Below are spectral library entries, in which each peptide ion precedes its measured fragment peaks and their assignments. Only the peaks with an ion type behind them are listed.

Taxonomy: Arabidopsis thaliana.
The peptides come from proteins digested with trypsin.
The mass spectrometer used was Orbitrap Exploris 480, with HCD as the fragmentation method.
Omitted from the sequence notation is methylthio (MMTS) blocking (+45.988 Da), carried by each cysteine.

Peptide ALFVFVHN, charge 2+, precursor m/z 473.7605
120.081(88) [imm F]
133.061(3) [y1]
157.134(100) [a2]
185.129(35) [b2]
209.141(3) [int(VH-CO)]
219.150(32) [int(FV-CO)]
233.165(8) [int(LF-CO)]
237.135(9) [int(VH)]
247.144(17) [int(FV)]
252.110(8) [y2-H2O]
253.094(7) [y2-NH3]
261.161(3) [int(LF)]
270.120(84) [y2]
332.197(8) [b3]
346.213(2) [int(VFV)]
369.189(14) [y3]
384.203(15) [int(FVH)]
394.213(13) [int(FVF)]
483.272(5) [int(VFVH)]
493.282(2) [int(FVFV)]
498.245(2) [y4-H2O]
516.257(32) [y4]
615.325(24) [y5]
762.395(23) [y6]
Confidence in the match: very strong, 99%

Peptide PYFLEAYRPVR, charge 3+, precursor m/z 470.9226
120.081(13) [imm F]
136.076(21) [imm Y]
175.119(18) [y1]
215.140(2) [int(LE-CO)]
233.129(40) [a2]
233.165(8) [int(FL-CO)]
235.108(1) [int(AY)]
243.135(2) [int(LE)]
261.124(10) [b2]
261.161(5) [int(FL)]
283.145(10) [int(YF-CO)]
311.139(7) [int(YF)]
314.173(1) [int(LEA)]
354.215(1) [y3-NH3]
371.241(8) [y3]
381.225(9) [y6++]
390.206(1) [int(FLE)]
408.190(1) [b3]
445.747(6) [y7++]
502.289(22) [y8++]
510.315(2) [y4-NH3]
567.313(1) [y9-NH3++]
575.823(98) [y9++]
657.355(100) [y10++]
673.380(6) [y5-NH3]
690.406(2) [y5]
744.417(8) [y6-NH3]
761.442(1) [y6]
873.461(12) [y7-NH3]
890.485(3) [y7]
986.546(6) [y8-NH3]
1003.569(2) [y8]
1133.620(1) [y9-NH3]
Confidence in the match: very strong, 99%